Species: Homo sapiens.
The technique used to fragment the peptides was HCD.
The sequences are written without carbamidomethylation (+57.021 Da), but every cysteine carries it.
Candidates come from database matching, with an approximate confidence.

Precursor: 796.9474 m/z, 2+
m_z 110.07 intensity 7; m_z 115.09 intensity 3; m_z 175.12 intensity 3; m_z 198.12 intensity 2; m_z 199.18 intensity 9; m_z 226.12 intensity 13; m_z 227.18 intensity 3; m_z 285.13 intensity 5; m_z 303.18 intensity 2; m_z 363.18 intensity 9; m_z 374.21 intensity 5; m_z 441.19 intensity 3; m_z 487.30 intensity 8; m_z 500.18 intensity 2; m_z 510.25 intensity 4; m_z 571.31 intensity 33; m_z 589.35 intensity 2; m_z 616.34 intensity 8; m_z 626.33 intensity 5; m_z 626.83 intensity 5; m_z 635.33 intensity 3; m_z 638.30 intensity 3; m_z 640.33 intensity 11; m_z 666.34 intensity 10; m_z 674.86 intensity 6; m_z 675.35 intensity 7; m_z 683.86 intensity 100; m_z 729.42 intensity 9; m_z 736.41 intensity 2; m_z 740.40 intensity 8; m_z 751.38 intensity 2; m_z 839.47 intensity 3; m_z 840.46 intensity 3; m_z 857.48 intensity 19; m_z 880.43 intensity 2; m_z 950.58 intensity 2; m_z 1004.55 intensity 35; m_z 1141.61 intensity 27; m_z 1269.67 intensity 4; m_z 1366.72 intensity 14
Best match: LLPQHFQLELAQR
Chance of being right: 99%
Theoretical neutral mass: 1591.8835 Da
Mass error: -2.0 ppm
Matched intensity: 92%
From protein: EEF1A lysine methyltransferase 3 (EEF1AKMT3, Q96AZ1)
Protein positions: 195-207
Organism: Homo sapiens
Residues whose order the peaks leave open: none
Marked peaks: 175.12 = y1 | 303.18 = y2 | 374.21 = y3 | 487.30 = y4 | 616.34 = y5 | 729.42 = y6 | 857.48 = y7 | 1004.55 = y8 | 1141.61 = y9 | 571.31 = y9^2+ | 1269.67 = y10 | 635.33 = y10^2+ | 1366.72 = y11 | 683.86 = y11^2+ | 740.40 = y12^2+ | 227.18 = b2 | 589.35 = b5 | 736.41 = b6 | 839.47 = y7-H2O | 840.46 = y7-NH3 | 626.33 = y10-H2O^2+ | 626.83 = y10-NH3^2+ | 674.86 = y11-H2O^2+ | 675.35 = y11-NH3^2+ | 199.18 = a2 | 198.12 = int PQ-CO | 226.12 = int PQ | 285.13 = int HF | 363.18 = int PQH | 510.25 = int PQHF | 638.30 = int PQHFQ | 751.38 = int PQHFQL | 110.07 = imm. H